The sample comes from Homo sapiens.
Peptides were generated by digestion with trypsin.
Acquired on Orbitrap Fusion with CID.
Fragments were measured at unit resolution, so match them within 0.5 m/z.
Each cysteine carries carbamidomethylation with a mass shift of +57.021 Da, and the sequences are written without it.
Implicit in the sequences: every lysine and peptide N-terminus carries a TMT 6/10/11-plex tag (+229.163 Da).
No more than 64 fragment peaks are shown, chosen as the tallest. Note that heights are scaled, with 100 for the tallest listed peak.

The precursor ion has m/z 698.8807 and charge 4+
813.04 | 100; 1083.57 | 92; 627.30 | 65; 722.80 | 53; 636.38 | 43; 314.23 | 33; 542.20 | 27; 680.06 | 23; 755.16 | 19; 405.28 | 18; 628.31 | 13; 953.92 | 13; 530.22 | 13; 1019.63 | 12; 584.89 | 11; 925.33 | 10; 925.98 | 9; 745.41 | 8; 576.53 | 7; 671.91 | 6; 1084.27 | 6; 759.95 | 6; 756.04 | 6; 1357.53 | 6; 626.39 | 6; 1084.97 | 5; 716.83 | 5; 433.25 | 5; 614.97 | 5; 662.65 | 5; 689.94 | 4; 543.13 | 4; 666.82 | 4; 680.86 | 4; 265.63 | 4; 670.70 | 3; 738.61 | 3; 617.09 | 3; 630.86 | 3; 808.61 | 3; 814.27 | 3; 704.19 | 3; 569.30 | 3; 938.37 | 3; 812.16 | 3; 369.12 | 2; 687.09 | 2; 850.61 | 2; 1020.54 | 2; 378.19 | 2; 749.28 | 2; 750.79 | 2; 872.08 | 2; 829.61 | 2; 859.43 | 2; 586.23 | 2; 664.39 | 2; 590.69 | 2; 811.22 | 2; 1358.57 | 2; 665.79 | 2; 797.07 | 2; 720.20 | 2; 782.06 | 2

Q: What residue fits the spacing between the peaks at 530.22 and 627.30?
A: A difference of 97.08 is observed; it matches proline (P), residue mass 97.05.

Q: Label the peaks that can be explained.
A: y2 +GK (433.25), y3 +P (530.22), y3^2 (265.63), y4 +P (627.30), y4^2 (314.23), y5 +Q (755.16), y5^2 (378.19), y9^2 (584.89), b5^2 (405.28), b11^2 (671.91), b14^2 +PGQ (813.04), b16^2 +PQ (925.98), b17^2 +G (953.92), b18^2 +M (1019.63), b19^2 +Q (1083.57), y13-H2O^2 (745.41), b4-NH3 or b17^3 (636.38), y4 iso1 (628.31), y5 iso1 (756.04)

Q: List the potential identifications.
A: TPPQRPPPQGGPGQPQGMQPPGK (very strong, 99%)